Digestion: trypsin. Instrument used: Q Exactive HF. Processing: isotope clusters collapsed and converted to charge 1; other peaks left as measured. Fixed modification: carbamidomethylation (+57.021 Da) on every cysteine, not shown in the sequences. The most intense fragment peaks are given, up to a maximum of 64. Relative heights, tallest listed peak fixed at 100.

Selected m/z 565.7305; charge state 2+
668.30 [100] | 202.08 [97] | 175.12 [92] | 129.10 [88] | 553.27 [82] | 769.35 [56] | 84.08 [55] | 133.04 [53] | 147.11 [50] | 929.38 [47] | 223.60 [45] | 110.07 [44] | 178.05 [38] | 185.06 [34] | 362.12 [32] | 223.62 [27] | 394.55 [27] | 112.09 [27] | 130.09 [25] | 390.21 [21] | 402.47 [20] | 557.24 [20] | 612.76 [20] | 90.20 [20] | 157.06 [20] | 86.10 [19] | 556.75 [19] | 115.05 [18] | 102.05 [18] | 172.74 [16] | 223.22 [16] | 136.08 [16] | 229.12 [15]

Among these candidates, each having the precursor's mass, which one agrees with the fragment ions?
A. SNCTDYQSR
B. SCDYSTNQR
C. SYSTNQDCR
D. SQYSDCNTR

A, SNCTDYQSR.

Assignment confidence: secure
Labelled peaks: 112.09 [imm. R-NH3] | 133.04 [imm. C(cam)] | 136.08 [imm. Y] | 175.12 [y1] | 185.06 [b2-NH3] | 202.08 [b2] | 362.12 [b3] | 390.21 [y3] | 553.27 [y4] | 668.30 [y5] | 769.35 [y6] | 929.38 [y7]